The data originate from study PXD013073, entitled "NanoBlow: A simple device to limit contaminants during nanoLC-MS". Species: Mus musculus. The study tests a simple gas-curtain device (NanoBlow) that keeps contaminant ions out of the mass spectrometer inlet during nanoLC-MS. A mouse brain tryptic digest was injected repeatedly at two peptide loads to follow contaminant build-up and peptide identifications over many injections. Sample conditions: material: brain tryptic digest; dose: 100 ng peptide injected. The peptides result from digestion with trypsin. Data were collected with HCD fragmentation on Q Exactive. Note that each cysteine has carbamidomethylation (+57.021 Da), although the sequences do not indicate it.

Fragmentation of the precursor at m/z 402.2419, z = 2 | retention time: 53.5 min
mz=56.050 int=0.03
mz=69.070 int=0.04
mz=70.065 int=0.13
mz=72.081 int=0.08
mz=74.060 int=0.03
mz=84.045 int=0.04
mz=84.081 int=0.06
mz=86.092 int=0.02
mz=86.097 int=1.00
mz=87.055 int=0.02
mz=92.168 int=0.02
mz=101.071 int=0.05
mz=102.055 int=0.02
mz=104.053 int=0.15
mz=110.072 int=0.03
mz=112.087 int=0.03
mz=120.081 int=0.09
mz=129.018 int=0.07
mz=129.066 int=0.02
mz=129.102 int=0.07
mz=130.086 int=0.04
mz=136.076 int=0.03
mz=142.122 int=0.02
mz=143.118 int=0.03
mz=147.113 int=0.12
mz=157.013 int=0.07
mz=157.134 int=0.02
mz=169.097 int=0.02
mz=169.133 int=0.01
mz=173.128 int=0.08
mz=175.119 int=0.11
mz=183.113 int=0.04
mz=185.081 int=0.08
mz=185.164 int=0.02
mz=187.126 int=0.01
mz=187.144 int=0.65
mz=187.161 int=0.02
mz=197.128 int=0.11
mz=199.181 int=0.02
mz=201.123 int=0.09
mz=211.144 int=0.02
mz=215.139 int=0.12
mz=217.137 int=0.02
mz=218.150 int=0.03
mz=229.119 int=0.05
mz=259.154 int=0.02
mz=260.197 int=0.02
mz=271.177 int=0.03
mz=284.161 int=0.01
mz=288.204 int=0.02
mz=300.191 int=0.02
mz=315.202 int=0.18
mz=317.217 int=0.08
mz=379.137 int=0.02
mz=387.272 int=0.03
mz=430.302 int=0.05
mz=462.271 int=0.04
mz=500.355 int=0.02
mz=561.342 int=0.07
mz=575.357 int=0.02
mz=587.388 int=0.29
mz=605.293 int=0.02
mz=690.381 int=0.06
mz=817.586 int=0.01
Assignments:
mz,ion
86.10,imm L/I
315.20,y3
70.07,imm P
147.11,y1
120.08,imm F
201.12,a2
129.10,y1-H2O
84.08,imm K-NH3
690.38,y6
229.12,b2
462.27,y4
130.09,y1-NH3
218.15,y2
575.36,y5
Candidate: IDIFPAK (fairly high)
PTMs: none
Bond coverage: 6 of 6
From protein: 1-phosphatidylinositol 4,5-bisphosphate phosphodiesterase gamma-1 (Plcg1, Q62077)
Protein positions: 1209-1215
Order not fixed by the main ion series: none